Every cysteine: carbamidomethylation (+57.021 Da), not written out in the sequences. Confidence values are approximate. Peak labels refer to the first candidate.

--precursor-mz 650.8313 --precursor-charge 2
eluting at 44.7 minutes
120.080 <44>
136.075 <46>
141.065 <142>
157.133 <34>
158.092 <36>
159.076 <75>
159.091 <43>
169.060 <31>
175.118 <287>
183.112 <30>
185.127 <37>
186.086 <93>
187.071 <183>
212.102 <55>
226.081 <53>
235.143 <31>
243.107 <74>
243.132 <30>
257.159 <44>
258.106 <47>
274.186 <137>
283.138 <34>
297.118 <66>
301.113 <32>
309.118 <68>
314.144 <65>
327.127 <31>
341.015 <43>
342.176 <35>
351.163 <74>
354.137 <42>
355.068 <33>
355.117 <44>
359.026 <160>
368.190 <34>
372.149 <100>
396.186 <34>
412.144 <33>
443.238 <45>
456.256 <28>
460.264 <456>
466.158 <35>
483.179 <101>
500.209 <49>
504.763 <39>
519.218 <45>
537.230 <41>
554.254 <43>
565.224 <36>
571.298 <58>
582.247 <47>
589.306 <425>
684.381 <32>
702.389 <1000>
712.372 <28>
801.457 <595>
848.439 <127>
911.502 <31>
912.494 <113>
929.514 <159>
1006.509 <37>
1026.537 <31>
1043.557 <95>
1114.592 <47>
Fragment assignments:
175.118	y1 +R
274.186	y2 +V
460.264	y3 +W
589.306	y4 +E
702.389	y5 +L
801.457	y6 +V
929.514	y7 +Q
1043.557	y8 +N
1114.592	y9 +A
187.071	b2 +AD
258.106	b3 +A
372.149	b4 +N
500.209	b5 +Q
158.092	y1-NH3
257.159	y2-NH3
443.238	y3-NH3
571.298	y4-H2O
684.381	y5-H2O
911.502	y7-H2O
912.494	y7-NH3
456.256	y7-H2O^2
1026.537	y8-NH3
169.060	b2-H2O
354.137	b4-H2O
483.179	b5-NH3
582.247	b6-NH3
159.076	a2
186.086	internal-AN
243.107	internal-NQ
243.132	internal-LE
301.113	internal-DAN
314.144	internal-ANQ
342.176	internal-NQV
159.091	W immonium
Sequence: ADANQVLEWVR
Estimated confidence: confident
Alternative assignments: none found
Mods: none
Formula: C57H89N17O18
Monoisotopic mass: 1299.6571 Da
Matched intensity: 75%
Cleavages seen: 9 of 10
Protein match: Carbohydrate sulfotransferase 14 (CHST14, Q8NCH0)
Taxon: Homo sapiens
Order taken from the database: A1-D2

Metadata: The sample under study is from Homo sapiens. MS2 fragmentation method: HCD.